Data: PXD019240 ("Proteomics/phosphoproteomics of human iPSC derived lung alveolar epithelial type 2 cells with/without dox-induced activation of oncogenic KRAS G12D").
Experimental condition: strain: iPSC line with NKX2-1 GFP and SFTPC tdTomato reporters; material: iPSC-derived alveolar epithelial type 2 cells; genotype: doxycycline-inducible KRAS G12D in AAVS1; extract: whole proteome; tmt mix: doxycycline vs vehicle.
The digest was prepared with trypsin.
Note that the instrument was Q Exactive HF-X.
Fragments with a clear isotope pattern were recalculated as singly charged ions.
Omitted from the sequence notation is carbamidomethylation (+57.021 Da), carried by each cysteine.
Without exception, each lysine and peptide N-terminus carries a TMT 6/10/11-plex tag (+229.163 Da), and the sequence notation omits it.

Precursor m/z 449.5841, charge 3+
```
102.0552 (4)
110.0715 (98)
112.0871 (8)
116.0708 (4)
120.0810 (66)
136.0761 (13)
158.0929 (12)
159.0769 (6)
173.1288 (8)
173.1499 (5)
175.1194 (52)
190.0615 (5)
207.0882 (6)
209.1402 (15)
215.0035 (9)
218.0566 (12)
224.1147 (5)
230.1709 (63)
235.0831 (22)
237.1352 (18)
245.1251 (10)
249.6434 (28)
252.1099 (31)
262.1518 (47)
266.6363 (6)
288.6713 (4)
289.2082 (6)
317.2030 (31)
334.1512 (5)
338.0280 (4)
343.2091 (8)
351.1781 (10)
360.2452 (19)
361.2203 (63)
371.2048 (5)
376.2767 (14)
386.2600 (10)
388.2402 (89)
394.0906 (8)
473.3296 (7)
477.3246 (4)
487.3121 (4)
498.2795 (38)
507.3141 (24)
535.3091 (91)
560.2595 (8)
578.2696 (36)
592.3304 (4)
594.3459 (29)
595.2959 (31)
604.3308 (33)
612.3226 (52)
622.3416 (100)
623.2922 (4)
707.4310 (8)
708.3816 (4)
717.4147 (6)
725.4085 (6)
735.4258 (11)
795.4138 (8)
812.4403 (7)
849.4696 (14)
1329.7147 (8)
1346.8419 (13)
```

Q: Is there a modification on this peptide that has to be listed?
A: Modifications to report: none.

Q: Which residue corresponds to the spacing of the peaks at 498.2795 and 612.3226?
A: The separation is 114.0431, consistent with asparagine (N) at residue mass 114.0429.

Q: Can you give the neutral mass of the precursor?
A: The calculation (m/z − 1.00728) × 3 returns 1345.730 Da.

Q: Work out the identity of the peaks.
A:
m/z 175.1194: y1
m/z 262.1518: y2
m/z 361.2203: y3
m/z 498.2795: y4
m/z 249.6434: y4^2
m/z 612.3226: y5
m/z 725.4085: y6
m/z 812.4403: y7
m/z 317.2030: b1
m/z 388.2402: b2
m/z 535.3091: b3
m/z 622.3416: b4
m/z 735.4258: b5
m/z 849.4696: b6
m/z 158.0929: y1-NH3
m/z 245.1251: y2-NH3
m/z 343.2091: y3-H2O
m/z 595.2959: y5-NH3
m/z 708.3816: y6-NH3
m/z 795.4138: y7-NH3
m/z 604.3308: b4-H2O
m/z 717.4147: b5-H2O
m/z 289.2082: a1
m/z 360.2452: a2
m/z 507.3141: a3
m/z 594.3459: a4
m/z 707.4310: a5
m/z 209.1402: int HV-CO
m/z 224.1147: int NH-CO
m/z 237.1352: int HV
m/z 252.1099: int NH
m/z 351.1781: int NHV
m/z 110.0715: immonium H
m/z 112.0871: immonium R-NH3
m/z 120.0810: immonium F
m/z 230.1709: intact tag

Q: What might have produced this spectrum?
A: SAFSINHVSR, almost certain, 99%

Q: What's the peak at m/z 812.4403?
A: The peak at m/z 812.4403 comes from y7, that is, the last 7 residues (SINHVSR), charge 1+.

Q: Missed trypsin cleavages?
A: The peptide contains none.

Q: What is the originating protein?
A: SUN domain-containing protein 1 (SUN1, O94901), residues 100 to 109.